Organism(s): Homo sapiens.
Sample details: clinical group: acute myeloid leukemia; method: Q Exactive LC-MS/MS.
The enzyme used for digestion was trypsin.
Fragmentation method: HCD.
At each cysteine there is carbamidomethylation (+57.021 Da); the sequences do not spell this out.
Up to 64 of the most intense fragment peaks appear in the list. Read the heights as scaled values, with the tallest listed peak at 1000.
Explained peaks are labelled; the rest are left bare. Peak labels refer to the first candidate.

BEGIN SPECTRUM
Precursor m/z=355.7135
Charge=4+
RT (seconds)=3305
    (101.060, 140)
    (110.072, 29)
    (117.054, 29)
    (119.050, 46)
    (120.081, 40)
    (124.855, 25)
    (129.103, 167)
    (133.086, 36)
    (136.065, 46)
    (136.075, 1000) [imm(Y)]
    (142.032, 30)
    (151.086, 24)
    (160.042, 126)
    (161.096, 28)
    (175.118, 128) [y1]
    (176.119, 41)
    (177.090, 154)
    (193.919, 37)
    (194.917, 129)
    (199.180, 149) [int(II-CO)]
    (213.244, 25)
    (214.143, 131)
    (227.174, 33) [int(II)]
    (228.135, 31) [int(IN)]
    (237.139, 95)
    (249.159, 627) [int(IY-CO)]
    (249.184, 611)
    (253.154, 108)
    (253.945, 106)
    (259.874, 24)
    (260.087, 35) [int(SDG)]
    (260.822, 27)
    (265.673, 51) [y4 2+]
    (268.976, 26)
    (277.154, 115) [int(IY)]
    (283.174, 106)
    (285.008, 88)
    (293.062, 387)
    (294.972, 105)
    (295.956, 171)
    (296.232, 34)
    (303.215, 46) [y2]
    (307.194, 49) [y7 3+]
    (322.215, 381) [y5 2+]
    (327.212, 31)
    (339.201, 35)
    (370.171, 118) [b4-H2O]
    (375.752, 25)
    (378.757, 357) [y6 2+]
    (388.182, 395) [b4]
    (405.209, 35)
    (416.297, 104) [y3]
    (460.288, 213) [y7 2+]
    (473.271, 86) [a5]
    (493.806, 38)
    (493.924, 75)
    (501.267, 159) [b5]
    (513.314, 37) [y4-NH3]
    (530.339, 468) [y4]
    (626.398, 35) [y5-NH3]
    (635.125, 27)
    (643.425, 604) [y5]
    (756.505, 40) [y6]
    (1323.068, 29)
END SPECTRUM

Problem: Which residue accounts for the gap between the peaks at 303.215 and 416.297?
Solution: The distance between the peaks is 113.082, which fits the residue mass of leucine or isoleucine (L/I), 113.084.

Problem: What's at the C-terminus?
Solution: R = arginine.

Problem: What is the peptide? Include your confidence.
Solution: KSDGIYIINLKR
ID confidence: 99%